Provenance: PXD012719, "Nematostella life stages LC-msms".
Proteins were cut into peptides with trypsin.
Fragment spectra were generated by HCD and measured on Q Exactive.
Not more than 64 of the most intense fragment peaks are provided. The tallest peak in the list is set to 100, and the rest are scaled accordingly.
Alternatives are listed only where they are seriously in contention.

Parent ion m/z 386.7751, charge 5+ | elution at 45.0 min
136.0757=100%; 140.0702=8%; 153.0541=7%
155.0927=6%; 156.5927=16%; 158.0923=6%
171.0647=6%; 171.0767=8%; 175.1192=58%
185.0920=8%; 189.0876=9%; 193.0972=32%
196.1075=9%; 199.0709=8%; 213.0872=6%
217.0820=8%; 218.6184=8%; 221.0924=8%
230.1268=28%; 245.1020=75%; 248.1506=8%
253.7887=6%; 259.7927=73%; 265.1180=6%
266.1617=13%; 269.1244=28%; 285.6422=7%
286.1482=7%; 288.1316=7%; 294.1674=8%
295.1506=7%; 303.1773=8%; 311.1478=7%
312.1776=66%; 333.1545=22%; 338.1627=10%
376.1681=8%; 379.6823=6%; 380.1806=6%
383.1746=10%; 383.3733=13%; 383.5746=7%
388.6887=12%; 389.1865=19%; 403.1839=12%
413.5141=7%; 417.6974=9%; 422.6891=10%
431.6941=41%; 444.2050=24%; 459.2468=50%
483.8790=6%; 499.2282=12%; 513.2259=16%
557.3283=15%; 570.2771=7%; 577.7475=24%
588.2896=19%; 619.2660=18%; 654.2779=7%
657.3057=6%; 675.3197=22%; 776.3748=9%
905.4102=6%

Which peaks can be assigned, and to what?
136.0757 → Y immonium
312.1776 → y2+
175.1192 → y1+
459.2468 → y3+
431.6941 → b8++
193.0972 → internal GY-CO
269.1244 → b7+++
230.1268 → y3++
577.7475 → b10++
444.2050 → y7-H2O++
675.3197 → y5+
588.2896 → y4+
619.2660 → b11-H2O++
513.2259 → b9++
156.5927 → y2++
383.3733 → parent-NH3^5
266.1617 → b2+
403.1839 → b7++
388.6887 → y6++
383.1746 → parent-H2O^5
338.1627 → y5++
422.6891 → b8-H2O++
189.0876 → internal TS
776.3748 → y6+
217.0820 → internal SE
199.0709 → internal SE-H2O
221.0924 → internal GY
171.0767 → internal TS-H2O
248.1506 → b2-H2O+
294.1674 → y2-H2O+
285.6422 → y4-H2O++
295.1506 → y2-NH3+
383.5746 → parent-NH3^5 M+1
570.2771 → y4-H2O+
288.1316 → b8+++
379.6823 → y6-H2O++
158.0923 → y1-NH3+
657.3057 → y5-H2O+
905.4102 → y7+

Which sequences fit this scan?
HKSEGEHGYETSEFHR
Assignment confidence: 99%

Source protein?
SHSP domain-containing protein (NEMVEDRAFT_v1g129111, A7SRS3), residues 36 to 51.

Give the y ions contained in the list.
y1, y2, y3, y4, y5, y6 and y7.

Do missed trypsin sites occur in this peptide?
After K2; 1 in total.